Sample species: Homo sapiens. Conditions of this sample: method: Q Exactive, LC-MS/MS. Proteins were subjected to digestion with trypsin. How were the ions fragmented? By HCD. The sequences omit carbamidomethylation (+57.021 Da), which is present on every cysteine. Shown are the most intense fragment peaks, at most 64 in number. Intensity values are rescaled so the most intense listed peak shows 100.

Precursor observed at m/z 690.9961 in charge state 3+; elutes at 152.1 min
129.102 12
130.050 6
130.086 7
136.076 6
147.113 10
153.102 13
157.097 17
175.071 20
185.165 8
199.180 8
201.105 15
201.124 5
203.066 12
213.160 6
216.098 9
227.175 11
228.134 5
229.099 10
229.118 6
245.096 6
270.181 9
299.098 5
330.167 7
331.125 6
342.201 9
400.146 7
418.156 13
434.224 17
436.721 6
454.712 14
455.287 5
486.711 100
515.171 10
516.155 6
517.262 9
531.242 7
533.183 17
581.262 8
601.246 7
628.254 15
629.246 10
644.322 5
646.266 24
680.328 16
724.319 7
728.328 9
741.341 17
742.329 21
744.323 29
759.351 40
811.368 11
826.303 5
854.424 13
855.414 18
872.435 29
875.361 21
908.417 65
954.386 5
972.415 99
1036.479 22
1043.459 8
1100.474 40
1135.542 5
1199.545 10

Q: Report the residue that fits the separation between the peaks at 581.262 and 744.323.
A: Difference 163.061, in line with tyrosine (Y) (residue mass 163.063).

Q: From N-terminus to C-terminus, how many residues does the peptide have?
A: It contains 19 residues.

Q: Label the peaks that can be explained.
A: 147.113 -> y1, 434.224 -> y4, 581.262 -> y5, 744.323 -> y6, 875.361 -> y7, 972.415 -> y8, 486.711 -> y8^2, 1043.459 -> y9, 1100.474 -> y10, 1199.545 -> y11, 203.066 -> b2, 418.156 -> b4, 533.183 -> b5, 646.266 -> b6, 759.351 -> b7, 872.435 -> b8, 129.102 -> y1-H2O, 130.086 -> y1-NH3, 517.262 -> y5-CH4SO, 680.328 -> y6-CH4SO, 811.368 -> y7-CH4SO, 908.417 -> y8-CH4SO, 454.712 -> y8-CH4SO^2, 1036.479 -> y10-CH4SO, 1135.542 -> y11-CH4SO, 299.098 -> b3-H2O, 400.146 -> b4-H2O, 515.171 -> b5-H2O, 516.155 -> b5-NH3, 628.254 -> b6-H2O, 629.246 -> b6-NH3, 741.341 -> b7-H2O, 742.329 -> b7-NH3, 854.424 -> b8-H2O, 855.414 -> b8-NH3, 175.071 -> a2, 157.097 -> int. VG, 185.165 -> int. LV-CO, 199.180 -> int. IL-CO, 201.105 -> int. PM-CO, 201.124 -> int. DI-CO, 213.160 -> int. LV, 216.098 -> int. NT, 227.175 -> int. IL, 228.134 -> int. VGA, 229.099 -> int. PM, 229.118 -> int. DI, 270.181 -> int. LVG, 330.167 -> int. TDI, 331.125 -> int. NTD, 342.201 -> int. DIL, 455.287 -> int. DILL, 136.076 -> imm Y

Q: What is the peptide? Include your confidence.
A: DSNTDILLVGAPMYM(+15.99)GTEK [confident]